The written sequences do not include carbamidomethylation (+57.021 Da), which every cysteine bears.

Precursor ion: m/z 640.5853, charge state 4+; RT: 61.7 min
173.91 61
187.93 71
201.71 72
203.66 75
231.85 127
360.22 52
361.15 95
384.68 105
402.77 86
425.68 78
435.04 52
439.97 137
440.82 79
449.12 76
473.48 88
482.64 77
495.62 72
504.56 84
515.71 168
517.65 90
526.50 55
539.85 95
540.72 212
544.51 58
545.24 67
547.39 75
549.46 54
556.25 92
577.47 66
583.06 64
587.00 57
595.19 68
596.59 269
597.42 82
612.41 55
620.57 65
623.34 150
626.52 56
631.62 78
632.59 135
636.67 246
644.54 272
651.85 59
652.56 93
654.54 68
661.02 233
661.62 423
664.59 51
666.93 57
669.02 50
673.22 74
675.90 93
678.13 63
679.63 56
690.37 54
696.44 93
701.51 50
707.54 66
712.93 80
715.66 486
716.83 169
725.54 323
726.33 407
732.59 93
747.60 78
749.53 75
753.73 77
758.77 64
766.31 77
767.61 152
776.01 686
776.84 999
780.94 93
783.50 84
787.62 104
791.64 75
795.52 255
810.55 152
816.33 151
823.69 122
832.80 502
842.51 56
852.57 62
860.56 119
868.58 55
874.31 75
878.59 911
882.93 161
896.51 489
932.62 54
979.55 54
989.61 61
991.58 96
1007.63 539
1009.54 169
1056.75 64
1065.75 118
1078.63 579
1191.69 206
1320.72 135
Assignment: LSTKDSYTLTEELAEYAEIRVK
Est. probability: 0.99
Chemical formula: C113H183N27O40
Mass error: +0.2 ppm
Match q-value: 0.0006
Species: Pogona vitticeps
Precursor neutral mass: 2558.312 Da
Residues the ladder does not order: S2-K4, E18-K22
Fragment assignments: 776.84 b14(2+), 878.59 y7, 776.01 y13(2+), 1078.63 y9, 1007.63 y8, 832.80 y14(2+), 896.51 b8, 715.66 y6, 725.54 y12(2+), 644.54 y5, 596.59 y10(2+), 795.52 b7, 661.02 y11(2+), 1191.69 y10, 716.83 y6 iso1, 1009.54 b9, 882.93 y15(2+), 816.33 y21(3+), 439.97 y7(2+) or b8-18(2+), 632.59 b6, 1320.72 y11, 823.69 y14-18(2+), 860.56 y7-18, 1065.75 y18(2+), 991.58 b9-18, 539.85 y9(2+), 675.90 b12-18(2+), 732.59 b13-18(2+), 556.25 b10(2+), 504.56 y8(2+), 545.24 b5, 620.57 b11(2+), 989.61 y8-18, 626.52 y5-18

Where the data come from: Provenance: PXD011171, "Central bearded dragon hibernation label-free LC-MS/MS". The sample comes from Pogona vitticeps. Proteolysis: trypsin. The spectra were recorded on Orbitrap Fusion Lumos. Fragment tolerance: 0.5 m/z.